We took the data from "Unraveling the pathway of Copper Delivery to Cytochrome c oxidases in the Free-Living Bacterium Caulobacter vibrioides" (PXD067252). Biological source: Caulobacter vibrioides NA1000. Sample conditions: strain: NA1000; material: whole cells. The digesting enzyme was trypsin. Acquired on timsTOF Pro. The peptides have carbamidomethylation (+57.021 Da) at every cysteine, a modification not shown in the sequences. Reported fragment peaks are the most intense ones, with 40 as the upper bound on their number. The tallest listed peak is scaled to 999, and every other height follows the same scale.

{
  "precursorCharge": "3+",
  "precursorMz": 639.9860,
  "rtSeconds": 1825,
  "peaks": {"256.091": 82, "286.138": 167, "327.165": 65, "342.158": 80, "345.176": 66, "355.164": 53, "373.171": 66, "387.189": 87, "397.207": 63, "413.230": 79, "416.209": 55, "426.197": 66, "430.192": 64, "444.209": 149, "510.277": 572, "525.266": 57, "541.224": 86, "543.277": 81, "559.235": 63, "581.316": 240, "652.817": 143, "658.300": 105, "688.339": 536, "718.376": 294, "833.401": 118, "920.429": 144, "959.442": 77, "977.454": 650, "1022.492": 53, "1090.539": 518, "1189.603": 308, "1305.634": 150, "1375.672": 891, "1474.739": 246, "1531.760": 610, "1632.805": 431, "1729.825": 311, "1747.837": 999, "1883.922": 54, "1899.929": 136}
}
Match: GIDTGVADVIGSDHAPHTR
Posterior probability: 99%
Mods: none
Molecular formula: C80H128N26O29
Theoretical neutral mass: 1916.9341 Da
Share of listed intensity explained: 87%
Organism: Caulobacter vibrioides
Order not shown by the fragments: G1-I2, H17-R19
Explained peaks: 286.138 = b3+; 373.171 = internal-DTGV; 387.189 = b4+; 413.230 = y3+; 426.197 = b5-H2O+; 444.209 = b5+; 510.277 = y4+; 525.266 = b6-H2O+; 543.277 = b6+; 581.316 = y5+; 652.817 = y12++; 688.339 = y13++; 718.376 = y6+; 833.401 = y7+; 920.429 = y8+; 959.442 = y9-H2O+; 977.454 = y9+; 1090.539 = y10+; 1189.603 = y11+; 1375.672 = y13+; 1474.739 = y14+; 1531.760 = y15+; 1632.805 = y16+; 1729.825 = y17-H2O+; 1747.837 = y17+